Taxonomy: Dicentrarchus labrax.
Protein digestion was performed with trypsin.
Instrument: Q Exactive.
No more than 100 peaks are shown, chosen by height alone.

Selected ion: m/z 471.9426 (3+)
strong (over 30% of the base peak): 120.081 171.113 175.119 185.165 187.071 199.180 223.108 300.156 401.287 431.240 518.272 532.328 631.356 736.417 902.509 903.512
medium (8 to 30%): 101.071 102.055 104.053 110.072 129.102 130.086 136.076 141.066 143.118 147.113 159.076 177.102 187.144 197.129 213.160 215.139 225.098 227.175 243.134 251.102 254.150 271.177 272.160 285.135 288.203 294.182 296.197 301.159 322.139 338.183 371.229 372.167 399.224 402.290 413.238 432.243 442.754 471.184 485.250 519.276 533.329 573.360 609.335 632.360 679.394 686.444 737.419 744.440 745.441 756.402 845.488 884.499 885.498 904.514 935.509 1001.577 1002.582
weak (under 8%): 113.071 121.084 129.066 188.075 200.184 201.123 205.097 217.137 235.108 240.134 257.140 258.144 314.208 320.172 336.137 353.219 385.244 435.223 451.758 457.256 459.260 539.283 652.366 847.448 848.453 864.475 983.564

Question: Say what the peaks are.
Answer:
immonium E: 102.06
immonium H: 110.07
immonium F: 120.08
immonium F iso1: 121.08
y1-H2O: 129.10
y1-NH3: 130.09
a2: 143.12
y1: 147.11
b2: 171.11
int. VGT-H2O: 240.13
int. VGT: 258.14
a3: 272.16
y2: 294.18
int. LLS-H2O: 296.20
b3: 300.16
b3 iso1: 301.16
int. LLS: 314.21
int. LSH-H2O: 320.17
int. LSH: 338.18
int. LVGT: 371.23
int. SHF: 372.17
a4: 385.24
int. GELV: 399.22
b4: 413.24
y3: 431.24
y3 iso1: 432.24
y8-H2O^2+: 442.75
y8^2+: 451.76
int. LSHF: 485.25
y4: 518.27
y4 iso1: 519.28
y5: 631.36
y5 iso1: 632.36
b7-H2O: 652.37
y6: 744.44
y6 iso1: 745.44
y7: 845.49
y8-H2O: 884.50
y8-H2O iso1: 885.50
y8: 902.51
y8 iso1: 903.51
y8 iso2: 904.51
y9: 1001.58
y9 iso1: 1002.58

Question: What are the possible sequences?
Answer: IGELVGTLLSHFK [99%]

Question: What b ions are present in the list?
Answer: b2, b3 and b4.